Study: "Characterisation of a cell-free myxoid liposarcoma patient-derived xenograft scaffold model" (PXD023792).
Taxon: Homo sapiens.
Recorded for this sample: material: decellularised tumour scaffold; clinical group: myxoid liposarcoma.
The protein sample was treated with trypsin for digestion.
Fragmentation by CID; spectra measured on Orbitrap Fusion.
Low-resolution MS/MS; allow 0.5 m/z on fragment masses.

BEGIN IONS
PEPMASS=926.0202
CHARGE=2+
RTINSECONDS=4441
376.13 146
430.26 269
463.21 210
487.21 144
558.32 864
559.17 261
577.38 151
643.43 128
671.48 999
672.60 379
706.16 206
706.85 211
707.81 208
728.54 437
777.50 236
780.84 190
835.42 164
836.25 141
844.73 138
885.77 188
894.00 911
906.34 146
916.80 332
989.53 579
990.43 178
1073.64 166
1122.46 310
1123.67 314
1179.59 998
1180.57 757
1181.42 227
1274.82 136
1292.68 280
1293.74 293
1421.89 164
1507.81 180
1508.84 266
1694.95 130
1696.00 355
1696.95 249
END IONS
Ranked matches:
* (tmt)-ISGAIGPC(mmts)VSLNSK(tmt) via the M+1 peak (probable, 90%)
* (tmt)-LSQLQLEM(ox)AESK(tmt) (outside chance, 5%)
Another sequence also explains some of the peaks.
Mods: a TMT 6/10/11-plex tag on the N-terminus, methylthio (MMTS) blocking on C8 and a TMT 6/10/11-plex tag on K14
Molecular formula: C74[13C]8H142N18[15N]2O23S2
Matched intensity: 57%
Cleavages seen: 10 of 13
Order not shown by the fragments: P7-V9, S10-L11
Assignments, assuming the first:
376.13 y1
463.21 y2
577.38 y3
777.50 y5
1122.46 y8
1179.59 y9
1292.68 y10
1507.81 y13
430.26 b2
487.21 b3
558.32 b4
671.48 b5
728.54 b6
1073.64 b9
643.43 a5
916.80 precursor-H2O++
559.17 b4 iso1
672.60 b5 iso1
1180.57 y9 iso1